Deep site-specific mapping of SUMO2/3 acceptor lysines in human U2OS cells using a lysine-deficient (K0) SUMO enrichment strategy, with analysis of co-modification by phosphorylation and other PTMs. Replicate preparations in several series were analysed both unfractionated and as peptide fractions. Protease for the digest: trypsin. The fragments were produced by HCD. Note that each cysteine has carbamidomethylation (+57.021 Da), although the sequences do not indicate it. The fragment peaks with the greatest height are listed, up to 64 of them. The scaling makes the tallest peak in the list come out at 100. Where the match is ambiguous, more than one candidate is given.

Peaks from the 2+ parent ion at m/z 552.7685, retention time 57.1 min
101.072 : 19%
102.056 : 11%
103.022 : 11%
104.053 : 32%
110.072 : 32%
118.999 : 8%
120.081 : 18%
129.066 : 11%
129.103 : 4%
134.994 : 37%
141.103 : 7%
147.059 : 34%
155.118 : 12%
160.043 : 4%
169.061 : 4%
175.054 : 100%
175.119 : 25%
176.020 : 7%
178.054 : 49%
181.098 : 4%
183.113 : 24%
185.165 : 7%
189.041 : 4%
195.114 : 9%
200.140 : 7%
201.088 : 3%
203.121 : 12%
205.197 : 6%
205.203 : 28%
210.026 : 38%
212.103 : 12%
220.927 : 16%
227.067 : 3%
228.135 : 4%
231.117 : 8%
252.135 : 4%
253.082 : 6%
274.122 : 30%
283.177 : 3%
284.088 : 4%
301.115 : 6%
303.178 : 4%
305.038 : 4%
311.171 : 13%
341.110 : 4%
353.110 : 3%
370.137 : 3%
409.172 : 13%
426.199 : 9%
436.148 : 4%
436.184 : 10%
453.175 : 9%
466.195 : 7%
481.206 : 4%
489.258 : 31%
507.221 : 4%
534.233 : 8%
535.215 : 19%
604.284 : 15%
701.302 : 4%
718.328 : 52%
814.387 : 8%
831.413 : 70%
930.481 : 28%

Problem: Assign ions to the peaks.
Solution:
| m/z | ion |
|---|---|
| 101.072 | Imm-Q |
| 104.053 | Imm-M |
| 147.059 | a1 |
| 175.054 | b1 |
| 175.119 | y1 |
| 200.140 | int LN-CO |
| 228.135 | int LN |
| 274.122 | b2 |
| 303.178 | y2 |
| 489.258 | y3 |
| 604.284 | y4 |
| 701.302 | y5-NH3 |
| 718.328 | y5 |
| 814.387 | y6-NH3 |
| 831.413 | y6 |
| 930.481 | y7 |

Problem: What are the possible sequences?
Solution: [+43.0058]-MVLNDWQR
Estimated confidence: high

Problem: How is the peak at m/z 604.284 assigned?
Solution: Identity of m/z 604.284: y4 - the last 4 residues (DWQR), charge 1+.

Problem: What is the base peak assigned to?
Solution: m/z 175.054 is b1: the first residue (M), charge 1+.

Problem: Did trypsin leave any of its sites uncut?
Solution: Missed cleavages: none.

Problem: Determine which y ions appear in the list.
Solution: y1, y2, y3, y4, y5, y6 and y7.